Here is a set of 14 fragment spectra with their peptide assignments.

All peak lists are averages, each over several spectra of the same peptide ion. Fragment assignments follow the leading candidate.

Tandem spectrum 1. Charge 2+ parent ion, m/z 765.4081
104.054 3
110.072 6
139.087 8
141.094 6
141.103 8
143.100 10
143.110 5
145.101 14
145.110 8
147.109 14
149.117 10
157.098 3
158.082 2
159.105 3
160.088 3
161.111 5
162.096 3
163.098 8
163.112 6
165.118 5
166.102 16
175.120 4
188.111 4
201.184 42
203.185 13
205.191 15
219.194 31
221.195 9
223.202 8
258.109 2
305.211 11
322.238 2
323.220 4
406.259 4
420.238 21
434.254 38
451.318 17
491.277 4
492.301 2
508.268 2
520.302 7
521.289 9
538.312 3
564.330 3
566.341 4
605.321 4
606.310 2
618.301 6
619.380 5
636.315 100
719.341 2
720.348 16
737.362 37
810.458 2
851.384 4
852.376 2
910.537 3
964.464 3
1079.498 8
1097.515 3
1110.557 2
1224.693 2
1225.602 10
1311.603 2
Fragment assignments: imm(M) at 104.054, tag ion at 305.211, b1 at 420.238, y1 at 451.318, b2 at 491.277, y2 at 566.341, b3 at 605.321, b4 at 720.348, y4 at 810.458, b5 at 851.384, b5+i at 852.376, b6 at 964.464, b7 at 1079.498, y7 at 1110.557
Assignment: [iTRAQ8plex]-DANDMLDK[iTRAQ8plex]
Assignment confidence: 90%
Elemental formula: C50[13C]14H108N16[15N]2O22S

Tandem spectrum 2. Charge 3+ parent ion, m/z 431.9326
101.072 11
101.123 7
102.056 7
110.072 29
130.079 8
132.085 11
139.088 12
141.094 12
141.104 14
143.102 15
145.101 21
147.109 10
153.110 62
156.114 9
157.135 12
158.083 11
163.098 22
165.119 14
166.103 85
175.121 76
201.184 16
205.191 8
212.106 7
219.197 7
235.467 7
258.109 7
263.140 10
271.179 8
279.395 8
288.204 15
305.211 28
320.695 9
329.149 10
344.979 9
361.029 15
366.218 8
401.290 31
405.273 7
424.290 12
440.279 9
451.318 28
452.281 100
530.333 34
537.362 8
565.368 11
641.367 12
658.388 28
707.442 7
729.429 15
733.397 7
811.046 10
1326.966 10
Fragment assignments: imm(Q) at 101.072, imm(E) at 102.056, y1 at 175.121, y2-NH3 at 271.179, y2 at 288.204, tag ion at 305.211, y5-H2O²⁺ at 320.695, int(AQE) at 329.149, y3 at 401.290, a1 at 424.290, b1 at 452.281, y4 at 530.333, b2 at 565.368, y5-NH3 at 641.367, y5 at 658.388, y6 at 729.429
Assignment: [iTRAQ8plex]-FLAQEIIR
Assignment confidence: 99%
Elemental formula: C53[13C]7H100N15[15N]O15

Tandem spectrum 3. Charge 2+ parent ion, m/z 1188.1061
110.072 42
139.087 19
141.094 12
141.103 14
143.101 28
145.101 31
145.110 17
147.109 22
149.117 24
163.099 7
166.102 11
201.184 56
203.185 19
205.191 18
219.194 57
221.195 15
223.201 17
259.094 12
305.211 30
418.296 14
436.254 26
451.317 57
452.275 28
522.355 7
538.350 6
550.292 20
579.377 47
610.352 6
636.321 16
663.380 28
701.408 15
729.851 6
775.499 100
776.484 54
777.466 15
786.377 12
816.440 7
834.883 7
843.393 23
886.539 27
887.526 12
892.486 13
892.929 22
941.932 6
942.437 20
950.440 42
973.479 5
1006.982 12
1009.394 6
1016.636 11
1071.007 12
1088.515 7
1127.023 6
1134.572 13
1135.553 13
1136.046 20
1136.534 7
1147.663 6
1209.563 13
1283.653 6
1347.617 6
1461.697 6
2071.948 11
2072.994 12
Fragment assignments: tag ion at 305.211, y1 at 451.317, b1 at 452.275, y2 at 538.350, b3 at 610.352, y3 at 701.408, y4 at 816.440, b6 at 973.479, b7 at 1088.515, b9 at 1347.617
Assignment: [iTRAQ8plex]-FSATFDDQMLVDYSK[iTRAQ8plex]
Assignment confidence: 90%
Elemental formula: C93[13C]14H163N23[15N]2O33S

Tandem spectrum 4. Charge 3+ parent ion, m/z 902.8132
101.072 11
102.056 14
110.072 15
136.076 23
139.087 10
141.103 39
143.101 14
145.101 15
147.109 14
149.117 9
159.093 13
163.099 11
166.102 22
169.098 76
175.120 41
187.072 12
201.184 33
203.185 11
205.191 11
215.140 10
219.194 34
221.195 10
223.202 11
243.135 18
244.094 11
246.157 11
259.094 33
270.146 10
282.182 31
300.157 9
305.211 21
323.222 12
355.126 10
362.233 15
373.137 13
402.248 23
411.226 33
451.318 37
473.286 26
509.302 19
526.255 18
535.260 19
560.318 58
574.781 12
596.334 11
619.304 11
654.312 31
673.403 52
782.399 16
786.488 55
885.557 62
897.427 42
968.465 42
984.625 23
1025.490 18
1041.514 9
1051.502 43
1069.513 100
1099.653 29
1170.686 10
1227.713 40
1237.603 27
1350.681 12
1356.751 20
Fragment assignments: imm(E) at 102.056, int(PA-CO) at 141.103, int(PA) at 169.098, y1 at 175.120, int(GE) at 187.072, int(LE-CO) at 215.140, int(LE) at 243.135, int(GAD) at 244.094, y2 at 246.157, int(ATP) at 270.146, int(PAL) at 282.182, int(LEG) at 300.157, tag ion at 305.211, b1 at 362.233, int(GEDA) at 373.137, y4 at 402.248, int(PALE) at 411.226, y5 at 473.286, b2 at 509.302, y6 at 560.318, b3 at 596.334, y7 at 673.403, b5 at 782.399, y8 at 786.488, y9 at 885.557, b6 at 897.427, b7 at 968.465, y10 at 984.625, a8 at 1041.514, b8-H2O at 1051.502, b8 at 1069.513, y11 at 1099.653, y12 at 1170.686, y13 at 1227.713, b10 at 1237.603, b11 at 1350.681, y14 at 1356.751
Assignment: [iTRAQ8plex]-GFSGEDATPALEGADVVLISAGVAR
Assignment confidence: 99%
Elemental formula: C111[13C]7H192N31[15N]O40

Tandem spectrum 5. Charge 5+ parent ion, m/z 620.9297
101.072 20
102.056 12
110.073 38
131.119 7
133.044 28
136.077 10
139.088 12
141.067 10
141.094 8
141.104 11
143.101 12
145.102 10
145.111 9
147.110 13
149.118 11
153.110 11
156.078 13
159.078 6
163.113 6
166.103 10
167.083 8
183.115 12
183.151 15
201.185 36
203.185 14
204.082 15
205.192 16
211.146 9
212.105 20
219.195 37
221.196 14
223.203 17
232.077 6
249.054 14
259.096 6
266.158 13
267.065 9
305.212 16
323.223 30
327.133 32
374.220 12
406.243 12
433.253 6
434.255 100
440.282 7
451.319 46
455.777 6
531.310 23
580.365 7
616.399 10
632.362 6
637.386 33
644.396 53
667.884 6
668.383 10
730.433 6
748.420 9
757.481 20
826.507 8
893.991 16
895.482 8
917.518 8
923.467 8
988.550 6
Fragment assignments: imm(Q) at 101.072, imm(E) at 102.056, imm(C(cam)) at 133.044, tag ion at 305.212, int(PND) at 327.133, y4-H2O²⁺ at 374.220, b1 at 434.255, y1 at 451.319, b2 at 531.310, y2 at 580.365, a3 at 616.399, y3 at 637.386, b3 at 644.396, y11²⁺ at 730.433, y4-NH3 at 748.420, b4 at 757.481, y14²⁺ at 893.991, b5 at 917.518, b6 at 988.550
Assignment: [iTRAQ8plex]-EPILC[Carbamidomethyl]APNDPDDARPLSAVQGEK[iTRAQ8plex]
Assignment confidence: 99%
Elemental formula: C119[13C]14H218N36[15N]2O44S

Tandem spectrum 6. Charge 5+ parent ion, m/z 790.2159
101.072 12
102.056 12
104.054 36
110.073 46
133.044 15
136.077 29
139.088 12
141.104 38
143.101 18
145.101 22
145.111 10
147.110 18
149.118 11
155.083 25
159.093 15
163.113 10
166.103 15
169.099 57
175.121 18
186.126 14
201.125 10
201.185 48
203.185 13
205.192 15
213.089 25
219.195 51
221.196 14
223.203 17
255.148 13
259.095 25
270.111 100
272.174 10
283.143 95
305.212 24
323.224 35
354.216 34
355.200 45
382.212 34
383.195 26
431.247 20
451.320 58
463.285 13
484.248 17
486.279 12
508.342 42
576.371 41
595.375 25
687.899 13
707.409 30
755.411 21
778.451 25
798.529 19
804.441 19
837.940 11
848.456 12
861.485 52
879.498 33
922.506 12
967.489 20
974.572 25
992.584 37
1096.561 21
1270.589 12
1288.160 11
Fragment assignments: imm(M) at 104.054, imm(H) at 110.073, imm(C(cam)) at 133.044, int(PGD) at 270.111, int(PAN) at 283.143, tag ion at 305.212, int(PANV) at 382.212, int(PGDI) at 383.195, y1 at 451.320, b2 at 463.285, y6²⁺ at 484.248, int(PAIGF) at 486.279, y2 at 508.342, b3 at 576.371, y3 at 595.375, b4 at 707.409, y4 at 755.411, b5 at 778.451, b6-H2O at 861.485, b6 at 879.498, y6 at 967.489, b7-H2O at 974.572, b7 at 992.584, y18²⁺ at 1096.561, y9 at 1270.589
Assignment: [iTRAQ8plex]-GTLMATLPANVPGDIPAIGFISHVDTSPDC[Carbamidomethyl]SGK[iTRAQ8plex]
Assignment confidence: 90%
Elemental formula: C159[13C]14H280N44[15N]2O54S2

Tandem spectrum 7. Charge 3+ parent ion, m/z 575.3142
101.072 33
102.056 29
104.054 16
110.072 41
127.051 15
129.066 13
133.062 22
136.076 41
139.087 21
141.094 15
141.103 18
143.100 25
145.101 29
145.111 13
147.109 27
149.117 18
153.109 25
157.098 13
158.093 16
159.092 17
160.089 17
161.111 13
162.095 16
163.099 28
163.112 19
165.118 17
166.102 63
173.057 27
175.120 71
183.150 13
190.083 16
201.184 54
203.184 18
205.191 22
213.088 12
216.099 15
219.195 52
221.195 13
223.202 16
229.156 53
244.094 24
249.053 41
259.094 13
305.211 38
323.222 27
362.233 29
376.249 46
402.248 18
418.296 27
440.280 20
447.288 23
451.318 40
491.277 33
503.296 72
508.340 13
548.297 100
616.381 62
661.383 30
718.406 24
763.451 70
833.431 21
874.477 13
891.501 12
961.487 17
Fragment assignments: imm(Q) at 101.072, imm(E) at 102.056, y1-NH3 at 158.093, y1 at 175.120, tag ion at 305.211, b1 at 362.233, y3 at 402.248, b2 at 491.277, y4 at 503.296, b3 at 548.297, y5 at 616.381, b4 at 661.383, b5 at 718.406, y6 at 763.451, b6 at 833.431, y7-NH3 at 874.477, y7 at 891.501, b7 at 961.487
Assignment: [iTRAQ8plex]-GEGLGN[Deamidated]QFLTNIR
Assignment confidence: 99%
Elemental formula: C68[13C]7H122N21[15N]O24

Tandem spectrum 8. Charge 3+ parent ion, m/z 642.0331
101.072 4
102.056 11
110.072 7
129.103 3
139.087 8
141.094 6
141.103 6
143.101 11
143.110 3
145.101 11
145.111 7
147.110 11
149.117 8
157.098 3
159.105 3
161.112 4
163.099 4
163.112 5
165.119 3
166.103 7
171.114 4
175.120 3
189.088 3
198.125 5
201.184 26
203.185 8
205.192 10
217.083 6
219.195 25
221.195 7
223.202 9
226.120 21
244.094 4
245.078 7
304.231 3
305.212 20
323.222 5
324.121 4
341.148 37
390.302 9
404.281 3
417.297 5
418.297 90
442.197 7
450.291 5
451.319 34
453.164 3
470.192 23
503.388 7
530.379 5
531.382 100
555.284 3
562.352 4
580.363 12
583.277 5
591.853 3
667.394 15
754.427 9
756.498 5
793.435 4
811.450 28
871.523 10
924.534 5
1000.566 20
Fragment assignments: imm(Q) at 101.072, imm(E) at 102.056, int(LG) at 171.114, int(SE-CO) at 189.088, int(PQ-CO) at 198.125, int(SE) at 217.083, int(PQ) at 226.120, int(QD) at 244.094, int(DE) at 245.078, tag ion at 305.212, int(PQD) at 341.148, a1 at 390.302, b1 at 418.297, y1 at 451.319, int(PQDE) at 470.192, a2 at 503.388, b2 at 531.382, y2-H2O at 562.352, y2 at 580.363, int(PQDEL) at 583.277, y3 at 667.394, y4 at 754.427, b4 at 756.498, y5-H2O at 793.435, y5 at 811.450, b5 at 871.523, y6 at 924.534, b6 at 1000.566
Assignment: [iTRAQ8plex]-IIPQDELGSSEK[iTRAQ8plex]
Assignment confidence: 99%
Elemental formula: C70[13C]14H142N20[15N]2O28

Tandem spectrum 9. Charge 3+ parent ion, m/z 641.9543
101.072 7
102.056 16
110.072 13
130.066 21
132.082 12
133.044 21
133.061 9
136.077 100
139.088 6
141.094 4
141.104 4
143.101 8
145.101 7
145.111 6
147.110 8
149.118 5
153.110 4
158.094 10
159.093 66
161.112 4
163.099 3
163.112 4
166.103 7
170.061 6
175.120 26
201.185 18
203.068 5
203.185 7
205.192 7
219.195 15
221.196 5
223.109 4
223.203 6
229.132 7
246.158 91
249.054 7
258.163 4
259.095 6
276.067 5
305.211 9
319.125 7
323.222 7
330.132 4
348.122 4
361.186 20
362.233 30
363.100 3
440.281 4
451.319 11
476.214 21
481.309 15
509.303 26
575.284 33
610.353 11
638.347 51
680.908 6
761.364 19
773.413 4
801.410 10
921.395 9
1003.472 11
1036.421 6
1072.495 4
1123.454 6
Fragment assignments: imm(E) at 102.056, imm(C(cam)) at 133.044, imm(Y) at 136.077, y1-NH3 at 158.094, imm(W) at 159.093, y1 at 175.120, int(SD) at 203.068, y2-NH3 at 229.132, y2 at 246.158, int(DC[Carbamidomethyl]) at 276.067, tag ion at 305.211, int(VDD) at 330.132, y3 at 361.186, b1 at 362.233, int(SDC[Carbamidomethyl]) at 363.100, y4 at 476.214, a2 at 481.309, b2 at 509.303, y5 at 575.284, a3 at 610.353, b3 at 638.347, y6 at 761.364, a4 at 773.413, b4 at 801.410, y7 at 921.395, b6 at 1003.472, y8 at 1036.421, y9 at 1123.454
Assignment: [iTRAQ8plex]-GFEYSDC[Carbamidomethyl]WVDDAR
Assignment confidence: 99%
Elemental formula: C77[13C]7H118N21[15N]O28S

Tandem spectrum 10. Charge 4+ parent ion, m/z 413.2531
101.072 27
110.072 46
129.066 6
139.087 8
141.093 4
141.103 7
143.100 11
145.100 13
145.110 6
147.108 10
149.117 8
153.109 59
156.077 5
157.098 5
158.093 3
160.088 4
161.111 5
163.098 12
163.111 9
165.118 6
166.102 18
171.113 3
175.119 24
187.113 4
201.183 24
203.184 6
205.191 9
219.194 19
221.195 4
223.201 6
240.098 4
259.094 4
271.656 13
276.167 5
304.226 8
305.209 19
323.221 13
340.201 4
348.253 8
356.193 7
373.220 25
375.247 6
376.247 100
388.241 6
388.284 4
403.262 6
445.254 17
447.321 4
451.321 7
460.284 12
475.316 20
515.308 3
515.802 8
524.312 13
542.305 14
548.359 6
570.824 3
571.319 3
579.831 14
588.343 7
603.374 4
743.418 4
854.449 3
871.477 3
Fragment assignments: imm(Q) at 101.072, y1-NH3 at 158.093, y1 at 175.119, y3²⁺ at 187.113, y2 at 276.167, tag ion at 305.209, a1 at 348.253, y3-NH3 at 356.193, y3 at 373.220, b1 at 376.247, y4²⁺ at 403.262, a2 at 447.321, y5²⁺ at 460.284, b2 at 475.316, y6-H2O²⁺ at 515.308, y6-NH3²⁺ at 515.802, y6²⁺ at 524.312, y7-NH3²⁺ at 579.831, y7²⁺ at 588.343, b3 at 603.374
Assignment: [iTRAQ8plex]-AVQQNK[iTRAQ8plex]PTR
Assignment confidence: 99%
Elemental formula: C57[13C]14H124N22[15N]2O20

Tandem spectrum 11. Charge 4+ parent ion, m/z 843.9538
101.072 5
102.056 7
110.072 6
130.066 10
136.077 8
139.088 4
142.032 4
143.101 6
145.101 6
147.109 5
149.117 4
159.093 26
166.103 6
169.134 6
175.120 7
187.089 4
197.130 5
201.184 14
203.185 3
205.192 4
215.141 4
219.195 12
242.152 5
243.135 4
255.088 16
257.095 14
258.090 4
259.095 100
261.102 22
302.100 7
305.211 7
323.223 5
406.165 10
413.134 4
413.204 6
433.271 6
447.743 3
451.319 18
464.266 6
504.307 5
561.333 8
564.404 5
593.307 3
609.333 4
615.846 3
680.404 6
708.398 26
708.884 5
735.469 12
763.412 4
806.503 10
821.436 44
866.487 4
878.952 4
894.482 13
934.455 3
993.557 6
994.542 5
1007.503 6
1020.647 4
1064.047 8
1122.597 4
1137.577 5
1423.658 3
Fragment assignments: imm(Q) at 101.072, imm(E) at 102.056, imm(Y) at 136.077, imm(W) at 159.093, int(IAG) at 242.152, int(EN[Deamidated]G) at 302.100, tag ion at 305.211, int(PVSE) at 413.204, b2 at 433.271, y1 at 451.319, b3 at 504.307, b4 at 561.333, y2 at 564.404, a5 at 680.404, b5 at 708.398, y4 at 735.469, y5 at 806.503, a6 at 866.487, b6 at 894.482, b7 at 993.557, y7 at 1020.647, b8 at 1122.597, b11 at 1423.658
Assignment: [iTRAQ8plex]-GAAGFWVEN[Deamidated]GEIQYPVSEITIAGNLK[iTRAQ8plex]
Assignment confidence: 99%
Elemental formula: C140[13C]14H238N36[15N]2O46

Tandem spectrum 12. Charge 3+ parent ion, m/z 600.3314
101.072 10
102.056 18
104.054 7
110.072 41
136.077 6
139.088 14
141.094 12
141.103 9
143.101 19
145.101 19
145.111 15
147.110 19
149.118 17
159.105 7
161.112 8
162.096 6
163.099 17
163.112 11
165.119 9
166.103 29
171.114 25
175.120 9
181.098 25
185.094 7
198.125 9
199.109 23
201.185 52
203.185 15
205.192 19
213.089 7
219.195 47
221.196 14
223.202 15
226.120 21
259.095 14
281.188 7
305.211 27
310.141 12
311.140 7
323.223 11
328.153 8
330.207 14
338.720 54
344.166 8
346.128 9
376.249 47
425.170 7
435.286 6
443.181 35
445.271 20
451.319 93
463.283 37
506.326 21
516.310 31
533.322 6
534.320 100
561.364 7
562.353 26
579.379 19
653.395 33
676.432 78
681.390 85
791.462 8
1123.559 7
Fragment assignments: imm(Q) at 101.072, imm(E) at 102.056, int(PT-CO) at 171.114, int(PT-H2O) at 181.098, int(DP-CO) at 185.094, int(PQ-CO) at 198.125, int(PT) at 199.109, int(DP) at 213.089, int(PQ) at 226.120, tag ion at 305.211, int(PTE-H2O) at 310.141, int(PTE) at 328.153, y3-NH3²⁺ at 330.207, y3²⁺ at 338.720, int(TED) at 346.128, b1 at 376.249, a2 at 435.286, int(PTED) at 443.181, b2-H2O at 445.271, y1 at 451.319, b2 at 463.283, a3 at 506.326, b3-H2O at 516.310, b3 at 534.320, y2-H2O at 561.364, y2-NH3 at 562.353, y2 at 579.379, a4 at 653.395, y3 at 676.432, b4 at 681.390, y4 at 791.462, b8 at 1123.559
Assignment: [iTRAQ8plex]-ASAFPTEDPQK[iTRAQ8plex]
Assignment confidence: 99%
Elemental formula: C66[13C]14H127N19[15N]2O25

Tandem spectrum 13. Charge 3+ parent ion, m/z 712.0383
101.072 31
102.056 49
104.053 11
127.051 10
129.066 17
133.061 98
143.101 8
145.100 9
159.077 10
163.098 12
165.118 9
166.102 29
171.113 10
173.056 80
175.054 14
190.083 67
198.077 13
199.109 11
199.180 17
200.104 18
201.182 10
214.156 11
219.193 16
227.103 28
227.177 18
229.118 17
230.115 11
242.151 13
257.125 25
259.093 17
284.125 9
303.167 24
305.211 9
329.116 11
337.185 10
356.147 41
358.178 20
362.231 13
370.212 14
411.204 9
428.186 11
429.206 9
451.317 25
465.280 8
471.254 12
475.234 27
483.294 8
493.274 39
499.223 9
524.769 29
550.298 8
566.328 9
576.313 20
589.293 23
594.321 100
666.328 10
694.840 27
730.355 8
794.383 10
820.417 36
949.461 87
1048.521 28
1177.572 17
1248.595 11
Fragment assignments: imm(Q) at 101.072, imm(E) at 102.056, imm(M) at 104.053, int(GA) at 129.066, y1 at 133.061, int(TG) at 159.077, int(LG) at 171.113, y2-NH3 at 173.056, y2 at 190.083, int(TP) at 199.109, int(II-CO) at 199.180, int(AQ) at 200.104, int(QI-CO) at 214.156, int(PE) at 227.103, int(II) at 227.177, int(EV) at 229.118, int(ATG) at 230.115, int(QI) at 242.151, int(GAQ) at 257.125, int(EE) at 259.093, y3 at 303.167, tag ion at 305.211, int(PEE) at 356.147, int(TGAQ) at 358.178, b1 at 362.231, int(GAQI) at 370.212, a2 at 465.280, b2 at 493.274, a3 at 566.328, b3-H2O at 576.313, b3 at 594.321, b5 at 820.417, b6 at 949.461, b7 at 1048.521, b8 at 1177.572, b9 at 1248.595
Assignment: [iTRAQ8plex]-GMTPEEVEATGAQIILGN
Assignment confidence: 99%
Elemental formula: C84[13C]7H152N23[15N]O32S

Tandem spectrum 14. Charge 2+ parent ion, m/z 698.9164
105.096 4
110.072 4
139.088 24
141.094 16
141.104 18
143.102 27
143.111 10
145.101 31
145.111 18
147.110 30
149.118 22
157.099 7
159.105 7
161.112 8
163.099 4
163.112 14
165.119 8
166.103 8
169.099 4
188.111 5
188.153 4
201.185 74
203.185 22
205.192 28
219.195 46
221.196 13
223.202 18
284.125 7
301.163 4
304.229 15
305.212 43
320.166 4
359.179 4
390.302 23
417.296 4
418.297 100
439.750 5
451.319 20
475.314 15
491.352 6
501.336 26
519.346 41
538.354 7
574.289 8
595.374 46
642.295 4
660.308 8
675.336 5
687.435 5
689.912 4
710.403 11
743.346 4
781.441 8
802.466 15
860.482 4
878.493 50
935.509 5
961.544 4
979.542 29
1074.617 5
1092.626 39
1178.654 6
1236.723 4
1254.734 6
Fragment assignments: int(PAD) at 284.125, tag ion at 305.212, a1 at 390.302, b1 at 418.297, y6²⁺ at 439.750, y1 at 451.319, a2 at 491.352, b2-H2O at 501.336, b2 at 519.346, y2 at 538.354, y3 at 595.374, b4 at 687.435, precursor-H2O²⁺ at 689.912, y4 at 710.403, y5 at 781.441, b5 at 802.466, y6-H2O at 860.482, y6 at 878.493, y7 at 979.542
Assignment: [iTRAQ8plex]-ITPADGSK[iTRAQ8plex]
Assignment confidence: 99%
Elemental formula: C47[13C]14H105N15[15N]2O19

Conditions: Material from Escherichia coli was analysed. Frag. method: HCD.